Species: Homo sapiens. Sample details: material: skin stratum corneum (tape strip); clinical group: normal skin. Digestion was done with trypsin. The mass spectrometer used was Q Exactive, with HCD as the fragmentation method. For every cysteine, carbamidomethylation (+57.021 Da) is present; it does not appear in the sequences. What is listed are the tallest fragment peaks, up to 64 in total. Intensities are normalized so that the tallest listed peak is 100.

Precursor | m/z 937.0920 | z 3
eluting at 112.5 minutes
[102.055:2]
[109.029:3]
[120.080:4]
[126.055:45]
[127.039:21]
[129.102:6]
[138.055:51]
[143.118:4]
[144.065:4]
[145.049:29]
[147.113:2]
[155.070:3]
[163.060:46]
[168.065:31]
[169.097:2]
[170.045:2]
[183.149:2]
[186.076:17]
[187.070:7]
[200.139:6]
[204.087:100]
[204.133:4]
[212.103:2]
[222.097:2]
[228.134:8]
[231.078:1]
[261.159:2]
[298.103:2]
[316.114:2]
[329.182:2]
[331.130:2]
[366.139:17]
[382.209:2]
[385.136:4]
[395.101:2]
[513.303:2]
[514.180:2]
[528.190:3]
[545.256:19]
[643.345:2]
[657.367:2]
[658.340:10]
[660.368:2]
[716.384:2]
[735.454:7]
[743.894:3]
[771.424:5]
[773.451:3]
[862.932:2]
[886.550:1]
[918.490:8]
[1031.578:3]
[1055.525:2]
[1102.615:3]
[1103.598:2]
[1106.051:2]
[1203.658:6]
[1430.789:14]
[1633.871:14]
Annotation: {"147.11": "y1", "204.13": "y2", "545.26": "y5", "658.34": "y6", "771.42": "y7", "918.49": "y8", "1031.58": "y9", "1102.62": "y10", "1203.66": "y11", "228.13": "b2", "329.18": "b3", "513.30": "b5", "660.37": "b6", "773.45": "b7", "129.10": "y1-H2O", "382.21": "b4-H2O", "643.35": "b6-NH3", "200.14": "a2", "138.06": "HexNAc fragment", "144.07": "HexNAc fragment", "168.07": "HexNAc-2H2O", "186.08": "HexNAc-H2O", "204.09": "HexNAc", "366.14": "HexHexNAc", "528.19": "Hex2HexNAc", "1430.79": "Y0", "1633.87": "Y1", "187.07": "internal EG", "261.16": "internal IF", "102.06": "immonium E", "120.08": "immonium F"}
Sequence: N[Glycan:HexNAc2Hex6]ITAIFILPDEGK [fairly confident]
Mods: an N-glycan of composition HexNAc2Hex6 on N1 | Formula: C118H193N17O60 | Calculated mass: 2808.2574 Da | Precursor mass error: -1.1 ppm | Matched intensity: 65% | Backbone bonds with an ion: 9 of 12 | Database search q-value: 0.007